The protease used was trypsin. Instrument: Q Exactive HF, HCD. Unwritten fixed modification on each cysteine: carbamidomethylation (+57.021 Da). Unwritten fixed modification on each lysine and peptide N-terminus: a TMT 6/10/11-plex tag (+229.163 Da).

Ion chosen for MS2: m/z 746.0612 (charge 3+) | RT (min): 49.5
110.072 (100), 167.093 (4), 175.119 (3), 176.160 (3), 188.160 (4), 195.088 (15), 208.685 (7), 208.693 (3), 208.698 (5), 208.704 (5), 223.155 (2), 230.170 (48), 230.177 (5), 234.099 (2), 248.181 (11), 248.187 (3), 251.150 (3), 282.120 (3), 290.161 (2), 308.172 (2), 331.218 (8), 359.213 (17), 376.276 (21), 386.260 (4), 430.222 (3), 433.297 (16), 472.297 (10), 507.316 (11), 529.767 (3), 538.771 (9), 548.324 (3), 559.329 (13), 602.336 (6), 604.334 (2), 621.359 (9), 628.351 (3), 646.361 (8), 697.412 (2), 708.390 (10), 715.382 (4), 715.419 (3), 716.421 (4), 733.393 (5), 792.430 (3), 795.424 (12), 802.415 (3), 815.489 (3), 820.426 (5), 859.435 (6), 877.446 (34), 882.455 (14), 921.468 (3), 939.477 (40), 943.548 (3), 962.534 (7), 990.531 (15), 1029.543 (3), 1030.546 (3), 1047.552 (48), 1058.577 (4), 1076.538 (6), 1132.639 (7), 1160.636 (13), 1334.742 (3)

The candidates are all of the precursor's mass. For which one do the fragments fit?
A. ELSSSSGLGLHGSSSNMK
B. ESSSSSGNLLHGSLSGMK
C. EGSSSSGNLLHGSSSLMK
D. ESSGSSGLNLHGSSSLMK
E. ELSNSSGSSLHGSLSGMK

The answer is A.

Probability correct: 99%
Peaks accounted for: 110.072 Imm-H; 167.093 int HG-28; 195.088 int HG; 223.155 int LH-28; 230.170 whole tag; 251.150 int LH; 282.120 int HGS; 308.172 int GLH; 331.218 a1; 359.213 b1; 376.276 y1; 472.297 b2; 507.316 y2; 529.767 y8-18^2; 538.771 y8^2; 559.329 b3; 604.334 y3-17; 621.359 y3; 628.351 b4-18; 646.361 b4; 708.390 y4; 715.382 b5-18; 733.393 b5; 792.430 a6; 795.424 y5; 802.415 b6-18; 820.426 b6; 859.435 b7-18; 877.446 b7; 882.455 y6; 921.468 y7-18; 939.477 y7; 962.534 a8; 990.531 b8; 1029.543 b9-18; 1030.546 b9-18 isotope; 1047.552 b9; 1076.538 y8; 1132.639 a10; 1160.636 b10